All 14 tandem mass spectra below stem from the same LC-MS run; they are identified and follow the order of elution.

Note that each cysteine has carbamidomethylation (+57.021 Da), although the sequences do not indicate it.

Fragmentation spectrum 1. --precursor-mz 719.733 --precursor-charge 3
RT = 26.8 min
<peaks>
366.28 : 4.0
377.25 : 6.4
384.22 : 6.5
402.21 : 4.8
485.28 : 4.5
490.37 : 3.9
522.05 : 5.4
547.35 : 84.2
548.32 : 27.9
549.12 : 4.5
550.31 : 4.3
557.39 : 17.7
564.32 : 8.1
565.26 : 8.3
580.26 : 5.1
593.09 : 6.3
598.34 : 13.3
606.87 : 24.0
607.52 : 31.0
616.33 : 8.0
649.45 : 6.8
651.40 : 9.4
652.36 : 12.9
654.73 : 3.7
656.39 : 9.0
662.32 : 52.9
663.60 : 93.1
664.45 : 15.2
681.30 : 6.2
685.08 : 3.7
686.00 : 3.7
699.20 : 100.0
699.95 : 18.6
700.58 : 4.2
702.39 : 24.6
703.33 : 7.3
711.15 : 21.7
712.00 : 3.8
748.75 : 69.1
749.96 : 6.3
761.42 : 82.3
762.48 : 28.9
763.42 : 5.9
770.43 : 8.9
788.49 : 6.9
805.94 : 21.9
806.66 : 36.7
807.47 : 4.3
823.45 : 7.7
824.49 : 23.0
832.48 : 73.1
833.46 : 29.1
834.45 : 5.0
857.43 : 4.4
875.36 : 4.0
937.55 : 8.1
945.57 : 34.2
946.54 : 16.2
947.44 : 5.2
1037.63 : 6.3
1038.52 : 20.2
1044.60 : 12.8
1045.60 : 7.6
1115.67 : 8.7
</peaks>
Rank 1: LIKEHGHQVAVLAVDPSSTR (prob. 90%)
Share of listed intensity explained: 65%
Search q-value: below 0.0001
Protein match: Protein kinase (H641_07682, U1F8D3)
Identified fragments:
mz,ion
699.20,b13++
663.60,b12++
547.35,y5+
761.42,y7+
832.48,y8+
748.75,b14++
662.32,y6+
945.57,y9+
833.46,y8+ iso1
762.48,y7+ iso1
548.32,y5+ iso1
606.87,b11++
805.94,b15++
557.39,b10++
946.54,y9+ iso1
1044.60,y10+
1115.67,y11+
1045.60,y10+ iso1

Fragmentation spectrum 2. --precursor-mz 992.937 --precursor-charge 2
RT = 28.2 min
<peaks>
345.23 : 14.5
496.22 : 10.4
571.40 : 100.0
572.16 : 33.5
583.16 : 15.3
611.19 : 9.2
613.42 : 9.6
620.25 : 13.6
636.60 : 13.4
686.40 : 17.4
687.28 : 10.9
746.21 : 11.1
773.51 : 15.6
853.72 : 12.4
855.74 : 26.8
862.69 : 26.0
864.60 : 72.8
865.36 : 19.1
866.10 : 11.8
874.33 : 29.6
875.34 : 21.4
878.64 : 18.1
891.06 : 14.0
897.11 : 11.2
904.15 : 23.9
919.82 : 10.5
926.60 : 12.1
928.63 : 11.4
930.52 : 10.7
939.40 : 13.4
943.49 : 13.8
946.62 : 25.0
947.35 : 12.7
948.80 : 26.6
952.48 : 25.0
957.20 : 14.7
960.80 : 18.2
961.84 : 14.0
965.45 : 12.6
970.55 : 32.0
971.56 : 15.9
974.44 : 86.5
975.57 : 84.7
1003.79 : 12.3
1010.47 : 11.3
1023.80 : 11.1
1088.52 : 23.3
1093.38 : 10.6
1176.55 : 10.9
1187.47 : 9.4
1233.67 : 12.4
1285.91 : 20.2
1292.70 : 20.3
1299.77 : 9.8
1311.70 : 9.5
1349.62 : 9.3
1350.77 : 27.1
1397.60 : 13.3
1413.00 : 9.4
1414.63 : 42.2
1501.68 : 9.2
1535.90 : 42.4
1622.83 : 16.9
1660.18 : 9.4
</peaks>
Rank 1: NM[+15.9949]TSGEGGM[+15.9949]ITTSDPEVAR (prob. 99%)
Share of listed intensity explained: 33%
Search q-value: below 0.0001
Identified fragments:
mz,ion
571.40,y5+
975.57,y9+
1535.90,y15+
1414.63,b14+
862.69,y17++
1088.52,y10+
1292.70,y12+
686.40,y6+
1622.83,y16+
773.51,y7+
345.23,b3-H2O+ or y3+
1397.60,b14-NH3+
1010.47,b10+
1349.62,y13+

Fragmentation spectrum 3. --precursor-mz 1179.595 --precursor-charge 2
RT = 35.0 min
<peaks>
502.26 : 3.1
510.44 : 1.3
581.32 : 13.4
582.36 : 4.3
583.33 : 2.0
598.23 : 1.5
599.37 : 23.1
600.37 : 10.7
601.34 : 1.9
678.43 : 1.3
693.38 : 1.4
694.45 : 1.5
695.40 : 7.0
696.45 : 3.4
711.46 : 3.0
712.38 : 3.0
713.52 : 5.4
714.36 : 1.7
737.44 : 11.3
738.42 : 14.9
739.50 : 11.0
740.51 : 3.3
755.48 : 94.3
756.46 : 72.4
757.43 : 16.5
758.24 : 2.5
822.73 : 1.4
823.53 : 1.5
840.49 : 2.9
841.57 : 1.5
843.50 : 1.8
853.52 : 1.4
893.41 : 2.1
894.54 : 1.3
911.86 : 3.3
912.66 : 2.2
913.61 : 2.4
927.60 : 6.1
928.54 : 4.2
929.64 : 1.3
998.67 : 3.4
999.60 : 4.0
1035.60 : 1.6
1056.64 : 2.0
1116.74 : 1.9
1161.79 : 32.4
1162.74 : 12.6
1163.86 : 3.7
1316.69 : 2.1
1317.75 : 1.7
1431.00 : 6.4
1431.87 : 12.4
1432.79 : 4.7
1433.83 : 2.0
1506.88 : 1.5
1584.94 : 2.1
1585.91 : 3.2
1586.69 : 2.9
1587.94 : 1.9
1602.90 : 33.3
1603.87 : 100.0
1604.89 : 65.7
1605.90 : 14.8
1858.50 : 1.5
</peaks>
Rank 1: KLVVEAVTASGEMDGDPRPTER via the M+1 peak (prob. 90%)
Share of listed intensity explained: 29%
Identified fragments:
mz,ion
755.48,y6+
1602.90,b16+
738.42,y6-NH3+
737.44,y6-H2O+
1431.00,b14+
927.60,y8+
928.54,y8+ iso1
998.67,b10+
911.86,b9+
1585.91,b16-NH3+
502.26,y4+
711.46,a7+
840.49,b8+
912.66,b9+ iso1
1584.94,b16-H2O+
841.57,b8+ iso1

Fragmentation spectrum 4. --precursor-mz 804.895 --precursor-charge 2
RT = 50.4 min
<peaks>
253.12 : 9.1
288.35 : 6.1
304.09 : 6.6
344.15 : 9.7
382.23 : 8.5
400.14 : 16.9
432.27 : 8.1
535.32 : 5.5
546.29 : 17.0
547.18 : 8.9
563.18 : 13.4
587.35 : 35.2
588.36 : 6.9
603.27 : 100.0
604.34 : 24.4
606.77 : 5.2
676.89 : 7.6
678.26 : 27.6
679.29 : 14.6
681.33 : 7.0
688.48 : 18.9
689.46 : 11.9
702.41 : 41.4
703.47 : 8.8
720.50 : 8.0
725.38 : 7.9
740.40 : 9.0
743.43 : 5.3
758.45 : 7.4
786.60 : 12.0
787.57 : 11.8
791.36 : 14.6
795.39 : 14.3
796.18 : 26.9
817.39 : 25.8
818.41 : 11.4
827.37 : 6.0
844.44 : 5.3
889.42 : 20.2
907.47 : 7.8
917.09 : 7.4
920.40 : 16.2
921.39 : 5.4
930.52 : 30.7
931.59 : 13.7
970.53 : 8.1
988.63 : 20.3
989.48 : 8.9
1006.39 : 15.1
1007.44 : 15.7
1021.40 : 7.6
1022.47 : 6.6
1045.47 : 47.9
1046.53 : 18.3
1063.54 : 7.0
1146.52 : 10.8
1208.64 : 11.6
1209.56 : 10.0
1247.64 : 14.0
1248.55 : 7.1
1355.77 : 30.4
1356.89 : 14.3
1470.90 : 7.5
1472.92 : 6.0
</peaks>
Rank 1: FTITTDDIVGNQER (prob. 99%)
Share of listed intensity explained: 48%
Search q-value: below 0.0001
Identified fragments:
mz,ion
603.27,y5+
1045.47,y9+
702.41,y6+
930.52,y8+
796.18,precursor-H2O++
604.34,y5+ iso1
889.42,b8-H2O+
1046.53,y9+ iso1
546.29,y4+ or b5-H2O+
1006.39,b9+
679.29,b6+
1247.64,y11+
931.59,y8+ iso1
1146.52,y10+
344.15,b3-H2O+
703.47,y6+ iso1
432.27,y3+
907.47,b8+
1248.55,y11+ iso1
681.33,y12++
1063.54,b10+
304.09,y2+

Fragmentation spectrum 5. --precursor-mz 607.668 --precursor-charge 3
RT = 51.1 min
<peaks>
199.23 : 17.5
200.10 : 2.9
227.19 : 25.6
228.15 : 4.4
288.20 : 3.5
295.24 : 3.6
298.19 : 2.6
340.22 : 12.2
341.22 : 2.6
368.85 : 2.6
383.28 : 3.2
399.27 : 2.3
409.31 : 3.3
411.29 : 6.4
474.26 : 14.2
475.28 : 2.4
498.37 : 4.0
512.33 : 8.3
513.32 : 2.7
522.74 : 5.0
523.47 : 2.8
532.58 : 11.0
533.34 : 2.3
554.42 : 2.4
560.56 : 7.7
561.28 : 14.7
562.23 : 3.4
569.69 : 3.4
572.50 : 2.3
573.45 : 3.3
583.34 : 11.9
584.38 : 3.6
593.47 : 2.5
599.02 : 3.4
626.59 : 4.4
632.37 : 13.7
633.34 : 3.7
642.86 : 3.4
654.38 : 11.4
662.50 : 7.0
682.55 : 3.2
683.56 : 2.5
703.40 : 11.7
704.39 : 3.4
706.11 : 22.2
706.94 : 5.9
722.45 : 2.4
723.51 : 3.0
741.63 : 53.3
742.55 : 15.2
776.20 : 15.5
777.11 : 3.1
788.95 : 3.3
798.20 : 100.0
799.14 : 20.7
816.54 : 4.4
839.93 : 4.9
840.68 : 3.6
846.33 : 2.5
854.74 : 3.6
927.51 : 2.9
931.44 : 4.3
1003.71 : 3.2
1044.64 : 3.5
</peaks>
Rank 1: LLIASLDEQGGLVEHAR (prob. 90%)
Share of listed intensity explained: 52%
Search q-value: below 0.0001
Protein match: Exopolyphosphatase (H641_09225, U1GE34)
Identified fragments:
mz,ion
798.20,y15++
741.63,y14++
227.19,b2+
706.11,y13++
199.23,a2+
340.22,b3+
583.34,a6+
532.58,y15+++
512.33,y4+
662.50,y12++
411.29,b4+
498.37,b5+
513.32,y4+ iso1

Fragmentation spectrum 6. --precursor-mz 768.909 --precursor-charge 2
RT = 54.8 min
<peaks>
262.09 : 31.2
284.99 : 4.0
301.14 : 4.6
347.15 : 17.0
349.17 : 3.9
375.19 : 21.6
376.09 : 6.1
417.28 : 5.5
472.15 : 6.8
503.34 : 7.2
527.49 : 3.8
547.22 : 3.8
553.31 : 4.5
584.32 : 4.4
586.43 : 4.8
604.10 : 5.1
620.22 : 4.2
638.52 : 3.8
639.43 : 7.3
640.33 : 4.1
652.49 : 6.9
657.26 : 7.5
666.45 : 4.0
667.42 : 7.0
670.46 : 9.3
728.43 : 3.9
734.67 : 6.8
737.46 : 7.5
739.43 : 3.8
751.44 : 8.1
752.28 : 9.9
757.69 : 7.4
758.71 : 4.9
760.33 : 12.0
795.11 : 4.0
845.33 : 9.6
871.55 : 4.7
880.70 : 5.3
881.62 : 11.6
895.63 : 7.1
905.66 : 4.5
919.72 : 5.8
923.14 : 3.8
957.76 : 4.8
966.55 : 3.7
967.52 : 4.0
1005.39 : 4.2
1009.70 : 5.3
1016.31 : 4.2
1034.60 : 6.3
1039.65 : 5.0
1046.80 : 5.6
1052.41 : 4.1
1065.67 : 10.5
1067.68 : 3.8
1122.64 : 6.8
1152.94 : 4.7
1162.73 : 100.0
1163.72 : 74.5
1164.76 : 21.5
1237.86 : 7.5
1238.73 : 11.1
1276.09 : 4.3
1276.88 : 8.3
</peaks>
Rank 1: GGM[+15.9949]LPGGALTYSLGVK (prob. 90%)
Share of listed intensity explained: 52%
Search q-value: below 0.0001
Protein match: Phosphoribosyl transferase domain-containing protein (H641_07622, U1GBU3)
Identified fragments:
mz,ion
1162.73,y12+
1163.72,y12+ iso1
262.09,b3+
375.19,b4+
347.15,a4+
1065.67,y11+
752.28,b9-H2O+
657.26,b8+
639.43,b8-H2O+
503.34,y5+
472.15,b5+
1034.60,b11+
376.09,b4+ iso1
586.43,b7+
871.55,b10+
666.45,y6+

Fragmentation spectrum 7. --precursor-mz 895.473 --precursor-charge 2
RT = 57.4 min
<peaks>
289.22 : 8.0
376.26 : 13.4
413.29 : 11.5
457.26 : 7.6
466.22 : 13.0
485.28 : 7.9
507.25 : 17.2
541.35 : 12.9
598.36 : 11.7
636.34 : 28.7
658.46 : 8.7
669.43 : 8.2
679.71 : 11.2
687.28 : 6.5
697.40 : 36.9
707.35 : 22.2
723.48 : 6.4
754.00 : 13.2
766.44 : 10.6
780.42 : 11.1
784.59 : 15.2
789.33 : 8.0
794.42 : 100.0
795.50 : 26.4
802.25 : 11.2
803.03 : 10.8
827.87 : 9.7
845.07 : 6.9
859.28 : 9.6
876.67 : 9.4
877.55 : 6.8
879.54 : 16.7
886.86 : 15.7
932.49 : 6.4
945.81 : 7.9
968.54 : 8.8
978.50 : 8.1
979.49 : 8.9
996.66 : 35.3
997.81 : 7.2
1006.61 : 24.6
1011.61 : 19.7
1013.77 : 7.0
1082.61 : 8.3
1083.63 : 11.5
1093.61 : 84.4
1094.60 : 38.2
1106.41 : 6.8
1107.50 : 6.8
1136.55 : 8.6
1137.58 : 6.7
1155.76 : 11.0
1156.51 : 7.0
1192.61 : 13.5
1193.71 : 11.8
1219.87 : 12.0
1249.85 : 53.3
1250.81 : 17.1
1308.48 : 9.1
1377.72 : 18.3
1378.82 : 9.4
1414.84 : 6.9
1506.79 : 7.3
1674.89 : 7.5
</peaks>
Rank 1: VIAEQGVSLVSAEMSAAK (prob. 99%)
Share of listed intensity explained: 72%
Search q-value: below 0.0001
Identified fragments:
mz,ion
794.42,y8+
1093.61,y11+
1249.85,y13+
1094.60,y11+ iso1
697.40,b7+
996.66,b10+
636.34,y6+
795.50,y8+ iso1
1006.61,y10+
707.35,y7+
1377.72,y14+
507.25,y5+
1250.81,y13+ iso1
879.54,b9-H2O+
784.59,b8+
1192.61,y12+
376.26,y4+
754.00,y15++
541.35,b5+
1193.71,y12+ iso1
598.36,b6+
413.29,b4+
1083.63,b11+
780.42,y16-H2O++
766.44,b8-H2O+
1378.82,y14+ iso1
979.49,b10-NH3+
669.43,a7+
289.22,y3+
789.33,y16++
1506.79,y15+
997.81,b10+ iso1
1414.84,b14+

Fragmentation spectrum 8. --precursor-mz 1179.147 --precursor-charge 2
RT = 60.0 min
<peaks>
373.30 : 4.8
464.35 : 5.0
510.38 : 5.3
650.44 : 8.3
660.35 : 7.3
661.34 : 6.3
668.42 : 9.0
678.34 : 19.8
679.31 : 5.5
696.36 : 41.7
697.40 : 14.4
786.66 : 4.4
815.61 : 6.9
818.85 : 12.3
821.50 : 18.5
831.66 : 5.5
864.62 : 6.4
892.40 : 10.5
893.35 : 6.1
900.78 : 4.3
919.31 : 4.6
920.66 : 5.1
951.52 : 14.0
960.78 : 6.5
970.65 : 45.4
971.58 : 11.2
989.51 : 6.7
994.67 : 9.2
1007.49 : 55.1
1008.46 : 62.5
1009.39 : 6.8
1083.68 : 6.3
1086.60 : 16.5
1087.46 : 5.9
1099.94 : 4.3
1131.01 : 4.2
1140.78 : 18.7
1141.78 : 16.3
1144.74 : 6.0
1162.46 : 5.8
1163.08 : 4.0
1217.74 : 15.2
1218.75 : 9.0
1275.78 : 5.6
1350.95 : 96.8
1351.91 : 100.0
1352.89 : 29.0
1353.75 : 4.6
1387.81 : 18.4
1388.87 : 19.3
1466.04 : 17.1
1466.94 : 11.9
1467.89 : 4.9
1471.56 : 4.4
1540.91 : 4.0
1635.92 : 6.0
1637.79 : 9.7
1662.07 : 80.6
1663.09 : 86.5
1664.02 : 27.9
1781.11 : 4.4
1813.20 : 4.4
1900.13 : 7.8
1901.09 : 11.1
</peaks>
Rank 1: ADAISTHPVDPIGLPQTVATVVR (prob. 90%)
Share of listed intensity explained: 72%
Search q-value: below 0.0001
Protein match: Transcriptional regulator (L860_01770, A0A9X5LUU3)
Identified fragments:
mz,ion
1351.91,y13+ iso1
1350.95,y13+
1663.09,y16+ iso1
1662.07,y16+
1007.49,b10+
970.65,y9+
696.36,b7+
678.34,b7-H2O+
1388.87,b14+ iso1
1140.78,y11+
1387.81,b14+
1466.04,y14+
1086.60,b11-H2O+
1141.78,y11+ iso1
1217.74,b12+
697.40,b7+ iso1
1466.94,y14+ iso1
971.58,y9+ iso1
1901.09,y18+ iso1
892.40,b9+
1218.75,b12+ iso1
668.42,a7+
1900.13,y18+
989.51,b10-H2O+
864.62,a9+
1083.68,y10+
893.35,b9+ iso1
1087.46,b11-H2O+ iso1
679.31,b7-H2O+ iso1
831.66,y16++
373.30,y3+
1781.11,y17-H2O+
1813.20,b18+

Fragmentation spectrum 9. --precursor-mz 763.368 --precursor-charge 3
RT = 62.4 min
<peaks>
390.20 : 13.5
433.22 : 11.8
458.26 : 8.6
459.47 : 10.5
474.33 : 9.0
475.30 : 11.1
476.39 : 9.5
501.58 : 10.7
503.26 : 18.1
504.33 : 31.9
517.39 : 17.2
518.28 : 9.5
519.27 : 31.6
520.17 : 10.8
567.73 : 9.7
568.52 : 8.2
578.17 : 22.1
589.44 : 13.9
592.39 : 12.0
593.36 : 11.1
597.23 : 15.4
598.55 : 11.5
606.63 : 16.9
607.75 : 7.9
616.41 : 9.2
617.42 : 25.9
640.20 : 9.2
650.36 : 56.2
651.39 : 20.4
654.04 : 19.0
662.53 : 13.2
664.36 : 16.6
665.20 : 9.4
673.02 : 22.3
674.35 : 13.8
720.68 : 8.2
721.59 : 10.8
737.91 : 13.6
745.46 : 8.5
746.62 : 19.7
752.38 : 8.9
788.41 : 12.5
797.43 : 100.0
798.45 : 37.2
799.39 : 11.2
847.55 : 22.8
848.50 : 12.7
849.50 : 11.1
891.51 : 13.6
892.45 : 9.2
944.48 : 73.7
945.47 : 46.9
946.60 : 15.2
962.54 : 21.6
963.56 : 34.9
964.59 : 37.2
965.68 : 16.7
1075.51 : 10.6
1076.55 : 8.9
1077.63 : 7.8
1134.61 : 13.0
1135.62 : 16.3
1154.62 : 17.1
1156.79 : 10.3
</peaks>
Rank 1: SMKPGYAGVENPLFFMDQTR (prob. 90%)
Share of listed intensity explained: 44%
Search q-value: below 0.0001
Protein match: NAD(P) transhydrogenase subunit beta (pntB, U1EVK0)
Identified fragments:
mz,ion
797.43,y6+
944.48,y7+
650.36,y5+
945.47,y7+ iso1
798.45,y6+ iso1
519.27,y4+
673.02,b13++
651.39,y5+ iso1
746.62,b14++
1154.62,y9+
664.36,b6+
891.51,b9+
1134.61,b11+
520.17,y4+ iso1
567.73,b11++
665.20,b6+ iso1
616.41,b12++
892.45,b9+ iso1

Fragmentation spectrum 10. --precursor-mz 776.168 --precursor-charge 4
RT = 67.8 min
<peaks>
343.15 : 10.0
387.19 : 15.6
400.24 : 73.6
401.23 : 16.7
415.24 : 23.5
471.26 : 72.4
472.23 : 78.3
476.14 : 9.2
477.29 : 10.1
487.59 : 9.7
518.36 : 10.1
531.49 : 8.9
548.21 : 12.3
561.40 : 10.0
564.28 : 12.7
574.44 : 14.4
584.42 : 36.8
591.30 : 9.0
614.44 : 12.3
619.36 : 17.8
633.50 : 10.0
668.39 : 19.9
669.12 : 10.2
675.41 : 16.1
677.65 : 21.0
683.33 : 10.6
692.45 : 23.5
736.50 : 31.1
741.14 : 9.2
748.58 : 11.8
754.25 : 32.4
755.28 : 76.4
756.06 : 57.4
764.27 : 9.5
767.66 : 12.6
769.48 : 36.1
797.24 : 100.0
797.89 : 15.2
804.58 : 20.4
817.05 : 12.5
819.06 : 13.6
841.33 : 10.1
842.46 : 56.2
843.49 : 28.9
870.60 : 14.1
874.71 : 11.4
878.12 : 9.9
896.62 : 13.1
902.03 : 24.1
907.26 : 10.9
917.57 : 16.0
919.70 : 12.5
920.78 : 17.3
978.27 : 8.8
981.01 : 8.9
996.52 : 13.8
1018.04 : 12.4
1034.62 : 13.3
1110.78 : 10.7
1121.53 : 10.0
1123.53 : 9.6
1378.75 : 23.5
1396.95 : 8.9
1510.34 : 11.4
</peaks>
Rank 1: KLDAGEVEPGPLFGVPCPIKDLNALAGAPR (prob. 90%)
Share of listed intensity explained: 47%
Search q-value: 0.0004
Identified fragments:
mz,ion
797.24,y15++ or y23+++
755.28,b15++
400.24,y4+
471.26,y5+
842.46,b8+
584.42,y6+
769.48,y8+
754.25,y22+++
843.49,b8+ iso1
677.65,b13++
668.39,y13++ or b13-H2O++
920.78,b27+++
401.23,y4+ iso1
996.52,b10+
614.44,b6+
1110.78,b21++
343.15,y3+
878.12,b25+++

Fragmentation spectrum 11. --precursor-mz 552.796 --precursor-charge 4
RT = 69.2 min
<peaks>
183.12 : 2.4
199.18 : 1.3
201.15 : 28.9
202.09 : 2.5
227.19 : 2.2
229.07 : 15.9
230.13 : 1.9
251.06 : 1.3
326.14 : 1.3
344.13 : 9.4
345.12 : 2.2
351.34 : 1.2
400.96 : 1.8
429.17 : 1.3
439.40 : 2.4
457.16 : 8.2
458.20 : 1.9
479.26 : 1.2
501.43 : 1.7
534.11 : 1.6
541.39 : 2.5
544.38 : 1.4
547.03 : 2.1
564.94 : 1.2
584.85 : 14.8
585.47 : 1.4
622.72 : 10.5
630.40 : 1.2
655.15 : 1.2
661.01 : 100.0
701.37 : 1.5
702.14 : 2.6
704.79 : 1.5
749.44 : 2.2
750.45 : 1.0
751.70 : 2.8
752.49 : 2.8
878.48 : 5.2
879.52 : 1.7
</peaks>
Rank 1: DLDLLHPIYSQLVAGGHFGR (prob. 90%)
Share of listed intensity explained: 72%
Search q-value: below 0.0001
Protein match: S-adenosylmethionine synthase (metK, U1GJ98)
Identified fragments:
mz,ion
661.01,y18+++
201.15,a2+
229.07,b2+
622.72,y17+++
344.13,b3+
457.16,b4+
751.70,y14++
547.03,y15+++
458.20,b4+ iso1

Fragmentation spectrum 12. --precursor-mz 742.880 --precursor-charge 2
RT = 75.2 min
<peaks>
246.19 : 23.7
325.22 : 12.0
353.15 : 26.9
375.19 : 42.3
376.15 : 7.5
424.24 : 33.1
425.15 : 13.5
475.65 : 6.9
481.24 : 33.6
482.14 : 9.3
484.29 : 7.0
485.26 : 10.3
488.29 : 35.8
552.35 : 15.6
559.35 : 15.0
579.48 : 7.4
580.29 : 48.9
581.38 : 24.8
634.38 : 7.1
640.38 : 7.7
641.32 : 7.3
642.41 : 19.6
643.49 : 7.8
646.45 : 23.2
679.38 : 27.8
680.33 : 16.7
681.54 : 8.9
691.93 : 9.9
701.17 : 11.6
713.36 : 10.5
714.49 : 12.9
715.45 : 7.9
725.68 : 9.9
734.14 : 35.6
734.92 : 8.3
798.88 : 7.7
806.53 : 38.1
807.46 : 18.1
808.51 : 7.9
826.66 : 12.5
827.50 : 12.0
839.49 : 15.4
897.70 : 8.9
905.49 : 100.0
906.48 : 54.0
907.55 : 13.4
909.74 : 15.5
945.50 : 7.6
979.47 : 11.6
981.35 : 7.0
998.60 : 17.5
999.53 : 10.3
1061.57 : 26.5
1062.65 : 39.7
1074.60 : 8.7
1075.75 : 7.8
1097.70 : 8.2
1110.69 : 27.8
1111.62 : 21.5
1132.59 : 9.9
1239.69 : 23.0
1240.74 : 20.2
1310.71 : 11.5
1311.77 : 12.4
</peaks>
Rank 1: [-17.0265]-QAGLAGVVCSALEAR (prob. 99%)
Share of listed intensity explained: 67%
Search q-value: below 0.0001
Protein match: Orotidine 5'-phosphate decarboxylase (pyrF, U1FGF9)
Identified fragments:
mz,ion
905.49,y8+
906.48,y8+ iso1
580.29,b7+
375.19,y3+
806.53,y7+
488.29,y4+
734.14,precursor-H2O++
481.24,b6+
424.24,b5+
679.38,b8+
1110.69,b12+
353.15,b4+
1061.57,y10+
581.38,b7+ iso1
246.19,y2+
646.45,y6+
1239.69,b13+
1111.62,b12+ iso1
1240.74,b13+ iso1
807.46,y7+ iso1
552.35,a7+
839.49,b9+
559.35,y5+
325.22,a4+
979.47,b11-H2O+
1310.71,b14+
1132.59,y11+
482.14,b6+ iso1
376.15,y3+ iso1

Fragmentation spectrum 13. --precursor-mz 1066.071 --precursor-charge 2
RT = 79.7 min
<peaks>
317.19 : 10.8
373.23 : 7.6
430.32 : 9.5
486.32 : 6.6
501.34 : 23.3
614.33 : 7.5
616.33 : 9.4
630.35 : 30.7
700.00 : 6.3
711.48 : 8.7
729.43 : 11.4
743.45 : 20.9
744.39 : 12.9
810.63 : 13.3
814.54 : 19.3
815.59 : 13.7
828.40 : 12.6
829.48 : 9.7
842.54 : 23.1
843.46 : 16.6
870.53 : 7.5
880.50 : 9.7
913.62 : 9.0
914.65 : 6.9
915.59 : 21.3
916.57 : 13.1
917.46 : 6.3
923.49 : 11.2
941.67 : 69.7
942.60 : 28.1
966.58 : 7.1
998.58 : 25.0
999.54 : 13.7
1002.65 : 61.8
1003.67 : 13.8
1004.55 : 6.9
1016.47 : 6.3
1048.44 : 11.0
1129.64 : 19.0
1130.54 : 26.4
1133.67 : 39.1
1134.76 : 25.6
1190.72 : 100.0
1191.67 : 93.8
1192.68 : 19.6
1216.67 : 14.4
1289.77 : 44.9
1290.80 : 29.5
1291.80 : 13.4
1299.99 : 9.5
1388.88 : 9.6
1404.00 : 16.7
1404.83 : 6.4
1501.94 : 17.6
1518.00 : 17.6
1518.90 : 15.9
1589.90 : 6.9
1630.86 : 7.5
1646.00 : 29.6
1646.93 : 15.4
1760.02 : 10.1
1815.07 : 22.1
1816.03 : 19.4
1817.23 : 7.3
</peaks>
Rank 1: MAGIIGADLVGMSTALEAIAAR (prob. 99%)
Share of listed intensity explained: 79%
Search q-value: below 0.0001
Identified fragments:
mz,ion
1190.72,y12+
1191.67,y12+ iso1
941.67,b10+
1002.65,y10+
1289.77,y13+
1133.67,y11+
630.35,y6+
1646.00,y17+
1290.80,y13+ iso1
942.60,b10+ iso1
1134.76,y11+ iso1
998.58,b11+
501.34,y5+
842.54,b9+
1815.07,b19+
915.59,y9+
743.45,y7+
1816.03,b19+ iso1
814.54,y8+ or a9+
1129.64,b12+
1501.94,b16+
1518.00,y15+
1518.90,y15+ iso1
1646.93,y17+ iso1
1216.67,b13+
1003.67,y10+ iso1
999.54,b11+ iso1
916.57,y9+ iso1
744.39,y7+ iso1
729.43,b8+
923.49,b10-H2O+
317.19,y3+
1388.88,b15+
430.32,y4+
913.62,a10+
711.48,b8-H2O+
373.23,b4+
1630.86,b17+
614.33,b7+
486.32,b5+

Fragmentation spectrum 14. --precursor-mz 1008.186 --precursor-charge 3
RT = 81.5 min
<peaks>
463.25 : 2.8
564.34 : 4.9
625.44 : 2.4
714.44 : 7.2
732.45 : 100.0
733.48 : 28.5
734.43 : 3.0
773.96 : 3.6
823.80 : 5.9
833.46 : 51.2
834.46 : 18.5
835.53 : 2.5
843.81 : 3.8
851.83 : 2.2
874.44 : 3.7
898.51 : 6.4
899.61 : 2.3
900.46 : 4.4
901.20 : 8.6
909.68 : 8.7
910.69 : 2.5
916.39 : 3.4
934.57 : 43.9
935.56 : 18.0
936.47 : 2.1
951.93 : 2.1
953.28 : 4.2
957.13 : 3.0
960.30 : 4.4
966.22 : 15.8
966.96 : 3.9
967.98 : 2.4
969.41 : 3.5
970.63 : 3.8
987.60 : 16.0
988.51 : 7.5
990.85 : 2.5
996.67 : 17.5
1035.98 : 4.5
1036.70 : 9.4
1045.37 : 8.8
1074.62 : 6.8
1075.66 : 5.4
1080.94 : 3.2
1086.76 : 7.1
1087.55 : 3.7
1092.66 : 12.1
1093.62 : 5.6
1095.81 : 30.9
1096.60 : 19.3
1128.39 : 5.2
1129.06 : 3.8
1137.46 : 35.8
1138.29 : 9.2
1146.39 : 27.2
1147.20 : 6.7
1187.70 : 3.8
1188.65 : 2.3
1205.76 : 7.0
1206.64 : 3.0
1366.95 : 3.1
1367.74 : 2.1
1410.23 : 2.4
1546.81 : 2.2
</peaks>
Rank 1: GFGPDEFDRVAELIVTALSATTPATTASGK (prob. 99%)
Share of listed intensity explained: 71%
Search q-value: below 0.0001
Protein match: Serine hydroxymethyltransferase (glyA, U1FBK2)
Identified fragments:
mz,ion
732.45,y8+
833.46,y9+
934.57,y10+
1137.46,y23++
1095.81,b21++
733.48,y8+ iso1
1146.39,b22++
834.46,y9+ iso1
935.56,y10+ iso1
987.60,y11-H2O+
966.22,b18++
1092.66,y12+
1045.37,b20++
909.68,b17++
988.51,y11-H2O+ iso1
1205.76,y13+
1074.62,y12-H2O+
1093.62,y12+ iso1
564.34,y6+
1187.70,y13-H2O+
773.96,b14++
1366.95,b27++
1206.64,y13+ iso1
463.25,y5+
1546.81,b14+

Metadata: Species: Cutibacterium granulosum DSM 20700. Proteins were digested with trypsin. Fragment spectra were generated by CID and measured on Orbitrap Fusion Lumos. Fragment tolerance: 0.5 m/z.